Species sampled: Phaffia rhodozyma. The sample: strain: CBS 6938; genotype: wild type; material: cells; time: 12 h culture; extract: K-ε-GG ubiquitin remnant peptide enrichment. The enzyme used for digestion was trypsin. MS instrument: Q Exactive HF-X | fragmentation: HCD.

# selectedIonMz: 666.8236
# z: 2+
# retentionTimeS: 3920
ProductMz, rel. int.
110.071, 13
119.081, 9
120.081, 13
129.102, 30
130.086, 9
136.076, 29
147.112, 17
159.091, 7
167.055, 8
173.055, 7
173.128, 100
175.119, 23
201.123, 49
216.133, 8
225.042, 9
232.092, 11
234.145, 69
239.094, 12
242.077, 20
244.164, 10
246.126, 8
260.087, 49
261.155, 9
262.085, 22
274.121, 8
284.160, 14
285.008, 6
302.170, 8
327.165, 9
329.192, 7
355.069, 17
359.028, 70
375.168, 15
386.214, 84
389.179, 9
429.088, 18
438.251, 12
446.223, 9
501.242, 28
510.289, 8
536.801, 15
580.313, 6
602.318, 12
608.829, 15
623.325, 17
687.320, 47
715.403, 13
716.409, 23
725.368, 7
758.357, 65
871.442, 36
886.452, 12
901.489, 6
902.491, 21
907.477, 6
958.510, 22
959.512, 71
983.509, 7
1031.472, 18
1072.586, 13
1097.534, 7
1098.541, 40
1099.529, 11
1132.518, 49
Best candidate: TVTC[Carbamidomethyl]LAWDGPGR [99%]
PTMs: carbamidomethylation on C4
Chemical formula: C57H89N17O18S
Mass error: +2.6 ppm
Matched intensity: 39%
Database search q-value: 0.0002
Marked peaks:
  159.09 immonium W
  173.13 a2
  175.12 y1
  201.12 b2
  284.16 b3-18
  302.17 b3
  329.19 y3
  375.17 int. TC[Carbamidomethyl]L
  386.21 y4
  501.24 y5
  687.32 y6
  758.36 y7
  871.44 y8
  1031.47 y9
  1132.52 y10
Apparently also in the isolation window: DGSLGWLRPDSK (2+, m/z 665.84): y1 147.11, b2 173.06, y2 234.15, b3 260.09, y4 446.22, y7 901.49, y8 958.51, b10 1097.53